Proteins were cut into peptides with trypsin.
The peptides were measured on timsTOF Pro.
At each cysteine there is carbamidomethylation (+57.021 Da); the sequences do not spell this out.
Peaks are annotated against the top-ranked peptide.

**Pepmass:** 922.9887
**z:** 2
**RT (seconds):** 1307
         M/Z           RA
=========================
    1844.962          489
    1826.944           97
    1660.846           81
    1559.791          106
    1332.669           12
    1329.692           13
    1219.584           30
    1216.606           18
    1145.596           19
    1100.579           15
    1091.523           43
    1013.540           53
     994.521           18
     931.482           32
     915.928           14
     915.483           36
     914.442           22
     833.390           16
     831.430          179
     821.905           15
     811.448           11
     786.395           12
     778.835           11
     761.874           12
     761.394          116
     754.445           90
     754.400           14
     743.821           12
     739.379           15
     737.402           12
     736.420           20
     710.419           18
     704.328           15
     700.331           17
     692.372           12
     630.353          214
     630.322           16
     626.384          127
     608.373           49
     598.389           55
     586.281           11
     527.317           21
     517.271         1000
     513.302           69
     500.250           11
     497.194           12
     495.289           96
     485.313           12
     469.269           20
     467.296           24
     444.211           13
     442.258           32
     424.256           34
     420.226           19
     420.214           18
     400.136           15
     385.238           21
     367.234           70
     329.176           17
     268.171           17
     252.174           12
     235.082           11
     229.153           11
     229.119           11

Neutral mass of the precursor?
1843.963 Da, calculated as (m/z − 1.00728) × 2.

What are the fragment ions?
367.23  b4-H2O
385.24  b4
420.21  y4
424.26  b5-H2O
442.26  b5
495.29  b6-H2O
500.25  y5-NH3
513.30  b6
517.27  y5
598.39  a7
608.37  b7-H2O
626.38  b7
630.35  y6
754.45  b8
761.39  y7
1013.54  b10
1091.52  y10
1219.58  y11
1332.67  y12
1559.79  y15
1660.85  y16
1844.96  precursor

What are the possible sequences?
ALTVGALQCVAMIPGTSR
Reliability: confident

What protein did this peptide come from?
Undecaprenyl-diphosphatase (uppP, B2UN93), residues 156 to 173.